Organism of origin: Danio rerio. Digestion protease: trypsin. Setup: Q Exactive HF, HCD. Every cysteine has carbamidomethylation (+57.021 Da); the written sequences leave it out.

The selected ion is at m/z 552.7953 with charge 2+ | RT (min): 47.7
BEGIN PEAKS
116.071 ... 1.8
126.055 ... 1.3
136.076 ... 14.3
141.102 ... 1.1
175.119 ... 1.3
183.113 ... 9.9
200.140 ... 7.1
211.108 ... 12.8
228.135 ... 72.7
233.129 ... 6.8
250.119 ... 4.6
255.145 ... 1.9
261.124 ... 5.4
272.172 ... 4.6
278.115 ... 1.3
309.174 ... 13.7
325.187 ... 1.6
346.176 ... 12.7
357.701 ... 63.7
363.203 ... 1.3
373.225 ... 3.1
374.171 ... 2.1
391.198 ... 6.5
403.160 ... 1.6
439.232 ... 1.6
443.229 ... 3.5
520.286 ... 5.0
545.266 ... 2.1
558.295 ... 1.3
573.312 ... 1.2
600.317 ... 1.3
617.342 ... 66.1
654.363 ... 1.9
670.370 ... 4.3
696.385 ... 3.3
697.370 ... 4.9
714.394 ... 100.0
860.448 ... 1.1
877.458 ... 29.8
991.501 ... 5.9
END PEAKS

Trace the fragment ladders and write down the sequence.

Precursor m/z 552.7953 at 2+ works out to 1103.576 Da neutral mass.

We read the y series from the C-terminus, starting from water plus a proton (19.018):
y1 175.119: +156.101 = R
y2 272.172: +97.053 = P
y4 520.286: +248.114 = possibly F + T
y5 617.342: +97.056 = P
y6 714.394: +97.052 = P
y7 877.458: +163.064 = Y
y8 991.501: +114.043 = N
Remainder from the last y ion to MH+: 113.08 = L/I

The b-ion series, read from the N-terminus, with a start of 1.007 (one proton):
b2 228.135: +227.128 = possibly A + R, or L/I + N, or Q + V
b3 391.198: +163.063 = Y

These singly charged ions give only part of the sequence: LNYPP<gap 248.114>PR. Read L as L or I.

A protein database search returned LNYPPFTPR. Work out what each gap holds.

- FT: calculated 248.116, observed 248.114
Whole peptide: calculated 1103.576 Da, measured 1103.576.

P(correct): 99%
Labelled peaks:
* 175.119 = y1 +R
* 272.172 = y2 +P
* 520.286 = y4 +FT
* 617.342 = y5 +P
* 309.174 = y5^2+
* 714.394 = y6 +P
* 357.701 = y6^2+
* 877.458 = y7 +Y
* 439.232 = y7^2+
* 991.501 = y8 +N
* 228.135 = b2 +LN
* 391.198 = b3 +Y
* 255.145 = y2-NH3
* 600.317 = y5-NH3
* 696.385 = y6-H2O
* 697.370 = y6-NH3
* 211.108 = b2-NH3
* 374.171 = b3-NH3
* 200.140 = a2
* 363.203 = a3
* 233.129 = internal-YP-CO
* 250.119 = internal-NY-CO
* 261.124 = internal-YP
* 278.115 = internal-NY
* 346.176 = internal-PFT
* 443.229 = internal-PPFT
* 136.076 = imm Y